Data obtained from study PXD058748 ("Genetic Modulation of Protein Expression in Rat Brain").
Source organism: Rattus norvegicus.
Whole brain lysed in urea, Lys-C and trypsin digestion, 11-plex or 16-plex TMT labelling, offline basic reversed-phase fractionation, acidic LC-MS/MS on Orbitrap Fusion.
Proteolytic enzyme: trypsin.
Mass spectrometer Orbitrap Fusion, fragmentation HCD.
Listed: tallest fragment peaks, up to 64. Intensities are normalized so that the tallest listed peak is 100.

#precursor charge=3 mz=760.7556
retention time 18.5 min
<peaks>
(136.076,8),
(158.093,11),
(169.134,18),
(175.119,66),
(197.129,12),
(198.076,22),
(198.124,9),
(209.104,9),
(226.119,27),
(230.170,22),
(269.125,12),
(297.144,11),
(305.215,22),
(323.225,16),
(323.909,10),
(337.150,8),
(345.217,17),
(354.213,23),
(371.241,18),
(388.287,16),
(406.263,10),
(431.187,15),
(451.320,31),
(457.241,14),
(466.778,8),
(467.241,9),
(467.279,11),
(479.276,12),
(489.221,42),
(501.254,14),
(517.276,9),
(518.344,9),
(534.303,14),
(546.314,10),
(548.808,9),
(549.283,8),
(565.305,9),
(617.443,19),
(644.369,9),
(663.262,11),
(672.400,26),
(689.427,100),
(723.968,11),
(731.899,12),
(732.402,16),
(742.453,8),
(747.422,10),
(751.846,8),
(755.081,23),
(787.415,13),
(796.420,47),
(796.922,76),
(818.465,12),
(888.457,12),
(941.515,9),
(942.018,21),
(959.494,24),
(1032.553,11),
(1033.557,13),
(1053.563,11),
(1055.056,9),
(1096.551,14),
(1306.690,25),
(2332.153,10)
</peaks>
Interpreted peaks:
mz,ion
689.427,b3
796.922,y13^2+i
175.119,y1
796.420,y13^2
226.119,int. PQ
672.400,b3-NH3
1306.690,y11
959.494,y8
354.213,y3-NH3
755.081,parent-NH3^3
305.215,cleaved tag
169.134,int. PV-CO
371.241,y3
345.217,b3^2
732.402,y12^2+i
534.303,y4
1096.551,y9
787.415,y13-H2O^2
479.276,b5-NH3^2
197.129,int. PV
818.465,b4
888.457,y7
731.899,y12^2
158.093,y1-NH3
209.104,int. HA
517.276,y4-NH3
198.124,int. PQ-CO
136.076,imm. Y
Suggested sequence: (+304.21)-RLDERPIHAEPQYPVR
ID confidence: firm
Modified residues: a TMTpro tag on the N-terminus; Molecular formula: C95[13C]7H163N29[15N]2O28; Calculated mass: 2279.2459 Da